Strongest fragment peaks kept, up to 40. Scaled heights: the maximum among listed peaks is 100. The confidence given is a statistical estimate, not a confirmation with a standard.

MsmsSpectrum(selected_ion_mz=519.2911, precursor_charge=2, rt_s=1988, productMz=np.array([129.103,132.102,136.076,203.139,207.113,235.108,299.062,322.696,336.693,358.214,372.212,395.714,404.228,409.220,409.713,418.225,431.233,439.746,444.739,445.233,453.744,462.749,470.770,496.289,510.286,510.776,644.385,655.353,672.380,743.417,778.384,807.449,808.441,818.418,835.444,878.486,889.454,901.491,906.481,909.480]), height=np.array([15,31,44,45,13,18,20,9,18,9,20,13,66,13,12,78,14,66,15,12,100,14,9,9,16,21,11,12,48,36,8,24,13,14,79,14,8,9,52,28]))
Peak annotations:
  132.102 y1 +L
  203.139 y2 +A
  909.480 y8
  672.380 b6
  336.693 b6²⁺
  835.444 b7 +Y
  418.225 b7²⁺
  906.481 b8 +A
  453.744 b8²⁺
  395.714 y7-H2O²⁺
  655.353 b6-NH3
  818.418 b7-NH3
  409.220 b7-H2O²⁺
  409.713 b7-NH3²⁺
  889.454 b8-NH3
  444.739 b8-H2O²⁺
  445.233 b8-NH3²⁺
  644.385 a6
  807.449 a7
  878.486 a8
  510.286 parent-H2O²⁺
  510.776 parent-NH3²⁺
  207.113 int AY-CO
  235.108 int AY
  136.076 imm Y
Likeliest peptide: KTRQSAYAL (confidence 0.99)
Mods: none | Molecular formula: C45H76N14O14 | Theoretical neutral mass: 1036.5665 Da | Mass error: +1.1 ppm | Intensity explained: 70% | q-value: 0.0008 | Stretches of unproven order: T2-A6

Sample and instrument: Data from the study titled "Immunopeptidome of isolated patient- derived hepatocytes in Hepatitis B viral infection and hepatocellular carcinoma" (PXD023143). Sample: Homo sapiens. Experimental condition: extract: HLA-I bound peptides (immunoprecipitation). Digestion: none; peptides measured without protease treatment. Acquisition details: instrument Orbitrap Fusion Lumos, fragmentation HCD.